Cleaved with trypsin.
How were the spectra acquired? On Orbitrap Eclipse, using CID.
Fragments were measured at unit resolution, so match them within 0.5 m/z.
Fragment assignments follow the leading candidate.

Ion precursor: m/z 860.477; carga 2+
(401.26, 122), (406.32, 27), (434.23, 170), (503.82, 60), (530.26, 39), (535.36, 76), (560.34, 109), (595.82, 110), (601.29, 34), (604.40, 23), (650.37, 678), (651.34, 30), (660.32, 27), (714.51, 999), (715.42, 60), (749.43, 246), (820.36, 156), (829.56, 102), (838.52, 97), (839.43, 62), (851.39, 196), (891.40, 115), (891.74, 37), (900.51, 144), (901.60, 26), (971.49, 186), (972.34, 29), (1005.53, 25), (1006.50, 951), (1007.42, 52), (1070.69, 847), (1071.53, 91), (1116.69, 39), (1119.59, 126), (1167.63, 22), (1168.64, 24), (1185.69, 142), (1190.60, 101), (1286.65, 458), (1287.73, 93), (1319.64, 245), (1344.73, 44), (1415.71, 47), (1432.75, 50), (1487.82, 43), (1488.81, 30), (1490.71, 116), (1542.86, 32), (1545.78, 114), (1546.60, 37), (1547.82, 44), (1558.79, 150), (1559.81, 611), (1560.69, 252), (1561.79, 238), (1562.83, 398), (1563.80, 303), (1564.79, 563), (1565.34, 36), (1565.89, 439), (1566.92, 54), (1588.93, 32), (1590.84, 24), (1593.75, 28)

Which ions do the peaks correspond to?
401.26  y3
530.26  y4
601.29  y5
714.51  y6
829.56  y7
900.51  y8
971.49  y9
1070.69  y10
1185.69  y11
1286.65  y12
434.23  b1
535.36  b2
650.37  b3
749.43  b4
820.36  b5
891.40  b6
1006.50  b7
1119.59  b8
1190.60  b9
1319.64  b10
1432.75  b11
1545.78  b12
1167.63  y11-18
1168.64  y11-17
1415.71  b11-17
851.39  precursor-18^2
651.34  b3 M+1
715.42  y6 M+1
901.60  y8 M+1
972.34  y9 M+1
1007.42  b7 M+1
1071.53  y10 M+1
1287.73  y12 M+1
1546.60  b12 M+1

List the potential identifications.
[TMTpro]-ETDVAADLAELLR (confidence 99%)

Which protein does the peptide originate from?
Putative dipeptidase (KY5_6303, A0A291QHY0), residues 189 to 201.

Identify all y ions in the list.
y3, y4, y5, y6, y7, y8, y9, y10, y11 and y12.

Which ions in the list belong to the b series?
b1, b2, b3, b4, b5, b6, b7, b8, b9, b10, b11 and b12.